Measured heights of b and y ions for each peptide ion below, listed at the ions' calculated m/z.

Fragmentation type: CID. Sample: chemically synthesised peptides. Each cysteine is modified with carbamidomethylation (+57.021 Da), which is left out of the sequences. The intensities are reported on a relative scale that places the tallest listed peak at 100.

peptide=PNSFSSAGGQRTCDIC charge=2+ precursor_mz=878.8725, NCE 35
* (292.133,4) = y2
* (446.203,1) = b4
* (533.235,2) = b5
* (595.781,3) = b12(2+)
* (620.267,2) = b6
* (656.274,6) = y12(2+)
* (668.238,2) = y5
* (675.796,8) = b13(2+)
* (691.305,6) = b7
* (729.809,5) = y13(2+)
* (733.310,100) = b14(2+)
* (748.326,5) = b8
* (773.325,7) = y14(2+)
* (789.852,51) = b15(2+)
* (805.348,7) = b9
* (824.339,16) = y6
* (830.346,14) = y15(2+)
* (933.406,5) = b10
* (952.398,2) = y7
* (1009.419,10) = y8
* (1066.440,30) = y9
* (1089.507,8) = b11
* (1137.478,12) = y10
* (1190.555,3) = b12
* (1224.510,9) = y11
* (1311.542,18) = y12
* (1458.610,4) = y13
* (1465.612,6) = b14
* (1545.642,7) = y14
* (1578.697,3) = b15
* (1659.685,4) = y15

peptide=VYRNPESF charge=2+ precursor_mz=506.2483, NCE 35
* (166.086,21) = y1
* (253.118,58) = y2
* (263.139,9) = b2
* (315.672,2) = b5(2+)
* (375.182,3) = y6(2+)
* (380.193,15) = b6(2+)
* (419.240,12) = b3
* (423.709,80) = b7(2+)
* (456.714,6) = y7(2+)
* (479.214,22) = y4
* (533.283,22) = b4
* (593.257,9) = y5
* (630.336,4) = b5
* (749.358,29) = y6
* (759.378,100) = b6
* (846.410,36) = b7
* (912.421,5) = y7

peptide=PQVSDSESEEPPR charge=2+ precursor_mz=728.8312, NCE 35
* (226.119,28) = b2
* (272.172,3) = y2
* (325.187,23) = b3
* (369.224,84) = y3
* (412.219,7) = b4
* (498.267,21) = y4
* (523.225,2) = y9(2+)
* (527.246,31) = b5
* (614.278,4) = b6
* (627.310,9) = y5
* (680.305,5) = y12(2+)
* (714.342,32) = y6
* (743.321,7) = b7
* (830.353,3) = b8
* (843.384,14) = y7
* (930.416,59) = y8
* (959.395,11) = b9
* (1045.443,26) = y9
* (1088.438,62) = b10
* (1132.475,93) = y10
* (1185.491,3) = b11
* (1231.544,100) = y11
* (1359.602,2) = y12

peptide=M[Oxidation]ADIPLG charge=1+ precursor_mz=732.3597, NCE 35
* (219.080,8) = b2
* (286.176,19) = y3
* (334.107,33) = b3
* (399.260,3) = y4
* (447.191,100) = b4
* (544.244,4) = b5
* (585.324,1) = y6
* (657.328,17) = b6

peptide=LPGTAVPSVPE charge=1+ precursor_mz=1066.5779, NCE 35
* (528.266,14) = y5
* (539.319,15) = b6
* (627.335,2) = y6
* (723.404,7) = b8
* (822.472,100) = b9
* (856.441,1) = y9
* (919.525,1) = b10
* (953.494,2) = y10

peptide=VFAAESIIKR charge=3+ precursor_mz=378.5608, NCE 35
* (247.144,17) = b2
* (308.711,2) = y5(2+)
* (318.181,2) = b3
* (408.751,6) = y7(2+)
* (444.269,100) = y8(2+)
* (518.261,19) = b5

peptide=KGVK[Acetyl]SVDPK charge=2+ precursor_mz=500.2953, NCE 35
* (147.113,1) = y1
* (244.166,54) = y2
* (542.330,1) = b5
* (641.398,2) = b6
* (715.398,2) = y6
* (756.425,100) = b7

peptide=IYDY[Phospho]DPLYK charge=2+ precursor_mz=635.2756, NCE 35
* (277.155,15) = b2
* (310.176,2) = y2
* (392.182,5) = b3
* (423.260,1) = y3
* (497.202,24) = y7(2+)
* (520.313,20) = y4
* (578.734,28) = y8(2+)
* (750.238,13) = b5
* (847.291,5) = b6
* (878.370,11) = y6
* (960.375,3) = b7
* (993.396,100) = y7
* (1123.438,3) = b8
* (1156.460,11) = y8

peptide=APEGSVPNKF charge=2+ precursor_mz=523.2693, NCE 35
* (166.086,6) = y1
* (169.097,5) = b2
* (294.181,3) = y2
* (298.140,5) = b3
* (355.161,6) = b4
* (374.703,3) = y7(2+)
* (408.224,3) = y3
* (439.224,5) = y8(2+)
* (440.730,47) = b9(2+)
* (442.193,8) = b5
* (487.751,65) = y9(2+)
* (505.277,100) = y4
* (541.262,24) = b6
* (604.345,8) = y5
* (638.314,2) = b7
* (691.377,6) = y6
* (748.399,15) = y7
* (752.357,8) = b8
* (877.441,12) = y8
* (880.452,12) = b9

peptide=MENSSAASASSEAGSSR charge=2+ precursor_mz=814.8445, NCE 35
* (261.090,2) = b2
* (262.151,4) = y2
* (349.183,6) = y3
* (375.133,4) = b3
* (406.204,15) = y4
* (462.165,4) = b4
* (477.242,23) = y5
* (549.197,4) = b5
* (584.265,5) = y13(2+)
* (606.284,17) = y6
* (620.234,9) = b6
* (684.803,10) = y15(2+)
* (691.272,22) = b7
* (693.316,32) = y7
* (749.324,3) = y16(2+)
* (778.304,13) = b8
* (780.348,72) = y8
* (849.341,14) = b9
* (851.385,42) = y9
* (936.373,10) = b10
* (938.417,100) = y10
* (1009.454,71) = y11
* (1023.405,4) = b11
* (1080.492,27) = y12
* (1152.447,10) = b12
* (1167.524,15) = y13
* (1223.484,9) = b13
* (1254.556,9) = y14
* (1280.506,3) = b14
* (1367.538,4) = b15
* (1368.599,6) = y15
* (1454.570,1) = b16

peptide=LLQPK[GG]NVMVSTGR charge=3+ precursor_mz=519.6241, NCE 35
* (175.119,2) = y1
* (227.175,21) = b2
* (232.140,3) = y2
* (260.148,4) = y5(2+)
* (325.668,5) = y6(2+)
* (333.188,9) = y3
* (347.716,2) = b5(2+)
* (355.234,47) = b3
* (375.202,3) = y7(2+)
* (404.737,3) = b6(2+)
* (420.220,48) = y4
* (432.224,5) = y8(2+)
* (452.287,3) = b4
* (454.272,8) = b7(2+)
* (553.293,19) = y9(2+)
* (569.326,11) = b9(2+)
* (601.819,100) = y10(2+)
* (612.842,3) = b10(2+)
* (650.329,34) = y6
* (663.366,2) = b11(2+)
* (665.848,78) = y11(2+)
* (691.877,1) = b12(2+)
* (694.425,3) = b5
* (722.390,15) = y12(2+)
* (749.397,3) = y7
* (808.468,2) = b6
* (863.440,1) = y8
* (907.536,4) = b7
* (1038.576,1) = b8

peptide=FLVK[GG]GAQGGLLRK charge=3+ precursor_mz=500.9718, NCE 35
* (261.160,18) = b2
* (322.216,3) = y6(2+)
* (360.228,3) = b3
* (386.245,2) = y7(2+)
* (416.298,3) = y3
* (421.764,2) = y8(2+)
* (450.275,28) = y9(2+)
* (486.767,1) = b9(2+)
* (529.382,1) = y4
* (543.309,2) = b10(2+)
* (571.344,34) = y10(2+)
* (586.404,2) = y5
* (602.366,4) = b4
* (620.878,100) = y11(2+)
* (643.425,8) = y6
* (677.901,10) = b12(2+)
* (730.425,1) = b6
* (771.484,1) = y7
* (899.542,1) = y9

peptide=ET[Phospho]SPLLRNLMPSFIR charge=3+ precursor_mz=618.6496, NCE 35
* (175.119,5) = y1
* (288.203,7) = y2
* (310.182,100) = y5(2+)
* (311.064,4) = b2
* (375.702,13) = y6(2+)
* (398.096,4) = b3
* (432.244,3) = y7(2+)
* (435.271,13) = y3
* (439.213,6) = b7(2+)
* (489.265,8) = y8(2+)
* (495.149,74) = b4
* (496.234,10) = b8(2+)
* (522.303,41) = y4
* (552.776,30) = b9(2+)
* (567.316,42) = y9(2+)
* (608.233,20) = b5
* (623.858,2) = y10(2+)
* (666.823,1) = b11(2+)
* (680.400,8) = y11(2+)
* (710.339,3) = b12(2+)
* (721.317,14) = b6
* (728.927,34) = y12(2+)
* (750.397,61) = y6
* (772.443,33) = y13(2+)
* (783.873,3) = b13(2+)
* (862.950,41) = y14(2+)
* (863.481,26) = y7
* (877.418,8) = b7
* (977.524,5) = y8
* (991.461,6) = b8
* (1104.545,3) = b9
* (1235.585,2) = b10

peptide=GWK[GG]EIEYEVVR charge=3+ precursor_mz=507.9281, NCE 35
* (175.119,13) = y1
* (187.132,4) = y3(2+)
* (243.627,13) = b3(2+)
* (244.108,24) = b2
* (251.653,3) = y4(2+)
* (274.187,31) = y2
* (308.148,2) = b4(2+)
* (333.184,69) = y5(2+)
* (364.690,11) = b5(2+)
* (373.256,72) = y3
* (397.706,11) = y6(2+)
* (429.211,51) = b6(2+)
* (454.248,14) = y7(2+)
* (486.246,24) = b3
* (502.298,56) = y4
* (518.769,2) = y8(2+)
* (575.264,29) = b8(2+)
* (615.289,24) = b4
* (624.798,22) = b9(2+)
* (639.838,79) = y9(2+)
* (665.362,100) = y5
* (674.333,8) = b10(2+)
* (728.373,24) = b5
* (732.878,1) = y10(2+)
* (794.404,16) = y6
* (857.415,33) = b6
* (907.488,4) = y7
* (1020.479,3) = b7
* (1149.521,1) = b8